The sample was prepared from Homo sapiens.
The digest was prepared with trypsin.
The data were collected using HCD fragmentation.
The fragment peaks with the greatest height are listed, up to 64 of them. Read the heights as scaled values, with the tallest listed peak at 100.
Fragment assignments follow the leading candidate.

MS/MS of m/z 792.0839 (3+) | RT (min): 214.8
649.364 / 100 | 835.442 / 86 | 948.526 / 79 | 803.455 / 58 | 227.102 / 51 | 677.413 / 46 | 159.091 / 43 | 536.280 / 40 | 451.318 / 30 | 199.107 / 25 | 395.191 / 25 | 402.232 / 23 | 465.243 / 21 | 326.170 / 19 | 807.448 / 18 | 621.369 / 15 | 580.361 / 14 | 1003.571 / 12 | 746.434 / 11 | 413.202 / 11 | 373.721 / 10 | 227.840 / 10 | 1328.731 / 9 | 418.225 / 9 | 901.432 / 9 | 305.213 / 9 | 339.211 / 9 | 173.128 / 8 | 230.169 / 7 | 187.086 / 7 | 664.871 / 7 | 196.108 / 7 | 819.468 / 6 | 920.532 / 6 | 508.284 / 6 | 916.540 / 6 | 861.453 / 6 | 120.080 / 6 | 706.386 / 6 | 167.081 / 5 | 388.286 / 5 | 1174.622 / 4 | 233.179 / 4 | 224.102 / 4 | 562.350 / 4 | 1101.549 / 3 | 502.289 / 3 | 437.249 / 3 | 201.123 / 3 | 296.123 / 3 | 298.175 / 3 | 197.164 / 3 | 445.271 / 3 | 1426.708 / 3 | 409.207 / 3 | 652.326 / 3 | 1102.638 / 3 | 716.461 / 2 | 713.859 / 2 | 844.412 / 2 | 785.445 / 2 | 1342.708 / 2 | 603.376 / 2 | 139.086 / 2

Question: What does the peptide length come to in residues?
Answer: It has 15 residues.

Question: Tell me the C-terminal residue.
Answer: K = lysine.

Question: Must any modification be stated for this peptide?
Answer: Yes. Modification(s): a TMTpro tag on the N-terminus, carbamidomethylation on C1, phosphorylation on S12 and a TMTpro tag on K15.

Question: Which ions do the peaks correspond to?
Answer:
451.318	y(1) +K(+304.21)
580.361	y(2) +E
677.413	y(3) +P
339.211	y(3)^2+
844.412	y(4) +S(+79.97)
901.432	y(5) +G
1101.549	y(7) +SI
1426.708	y(10) +PEV
713.859	y(10)^2+
465.243	b(1) +(+304.21)-C(+57.02)
536.280	b(2) +A
649.364	b(3) +L
835.442	b(4) +W
948.526	b(5) +I
1174.622	b(7) +PE
562.350	y(2)-18
746.434	y(4)-98
373.721	y(4)-98^2+
803.455	y(5)-98
402.232	y(5)-98^2+
916.540	y(6)-98
1003.571	y(7)-98
502.289	y(7)-98^2+
1102.638	y(8)-98
1328.731	y(10)-98
664.871	y(10)-98^2+
1342.708	b(9)-18
437.249	a(1)
508.284	a(2)
621.369	a(3)
807.448	a(4)
920.532	a(5)
173.128	int. SI-28
199.107	int. PE-28
201.123	int. SI
227.102	int. PE
326.170	int. PEV
413.202	int. PEVS
159.091	imm W
305.213	cleaved tag

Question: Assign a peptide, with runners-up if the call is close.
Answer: (+304.21)-C(+57.02)ALWIPEVSIGS(+79.97)PEK(+304.21), probability 99%

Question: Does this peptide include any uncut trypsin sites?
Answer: No missed cleavages.